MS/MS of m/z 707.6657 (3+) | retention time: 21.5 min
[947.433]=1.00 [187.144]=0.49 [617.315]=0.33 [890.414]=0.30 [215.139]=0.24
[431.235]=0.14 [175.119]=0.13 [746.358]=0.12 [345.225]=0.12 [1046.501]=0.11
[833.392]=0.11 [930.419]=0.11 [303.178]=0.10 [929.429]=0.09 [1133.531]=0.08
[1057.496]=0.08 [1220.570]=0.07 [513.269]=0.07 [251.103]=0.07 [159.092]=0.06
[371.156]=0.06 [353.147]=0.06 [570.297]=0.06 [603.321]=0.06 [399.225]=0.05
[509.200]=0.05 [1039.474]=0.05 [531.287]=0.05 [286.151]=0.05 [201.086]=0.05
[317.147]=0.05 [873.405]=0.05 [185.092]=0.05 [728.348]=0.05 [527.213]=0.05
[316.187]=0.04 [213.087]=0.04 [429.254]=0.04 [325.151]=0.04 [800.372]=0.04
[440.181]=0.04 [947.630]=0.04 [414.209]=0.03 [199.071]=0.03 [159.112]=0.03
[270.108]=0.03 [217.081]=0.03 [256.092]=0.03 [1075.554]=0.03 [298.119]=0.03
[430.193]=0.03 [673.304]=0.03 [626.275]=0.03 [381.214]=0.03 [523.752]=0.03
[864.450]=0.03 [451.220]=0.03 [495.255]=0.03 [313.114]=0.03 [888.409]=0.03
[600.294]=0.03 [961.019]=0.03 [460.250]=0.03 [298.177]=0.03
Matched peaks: 175.119 -> y1 +R, 303.178 -> y2 +Q, 431.235 -> y3 +Q, 617.315 -> y4 +W, 746.358 -> y5 +E, 833.392 -> y6 +S, 890.414 -> y7 +G, 947.433 -> y8 +G, 1046.501 -> y9 +V, 523.752 -> y9(2+), 1133.531 -> y10 +S, 1220.570 -> y11 +S, 215.139 -> b2 +TI, 316.187 -> b3 +T, 800.372 -> b8, 286.151 -> y2-NH3, 414.209 -> y3-NH3, 600.294 -> y4-NH3, 728.348 -> y5-H2O, 929.429 -> y8-H2O, 298.177 -> b3-H2O, 399.225 -> b4-H2O, 513.269 -> b5-H2O, 187.144 -> a2, 185.092 -> int. PD-CO, 199.071 -> int. SE-H2O, 213.087 -> int. PD, 217.081 -> int. SE, 270.108 -> int. PDG, 317.147 -> int. TTN, 371.156 -> int. PDGT, 159.092 -> W immonium
ID: TITTNPDGTSSVGGSEWQQR, 99%
Modified residues: none | Chemical formula: C87H137N27O35 | Calculated mass: 2119.9770 Da | Error: -0.8 ppm | Cleavages seen: 14 of 19 | From protein: Tiggrin (Tig, Q9VMD9) | Position in protein: 282-301 | Protein's organism: Drosophila melanogaster | Observed mass: 2119.975 Da

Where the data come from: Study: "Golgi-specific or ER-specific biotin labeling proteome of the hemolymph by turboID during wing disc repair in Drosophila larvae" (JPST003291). The sample was taken from Drosophila melanogaster. Sample details: material: larval hemolymph; genotype: fat body Mgat2-V5-TurboID (Golgi-targeted); treatment: wing disc ablation. Peptides were generated by digestion with trypsin. Tandem mass spectra were obtained on Q Exactive by means of HCD fragmentation.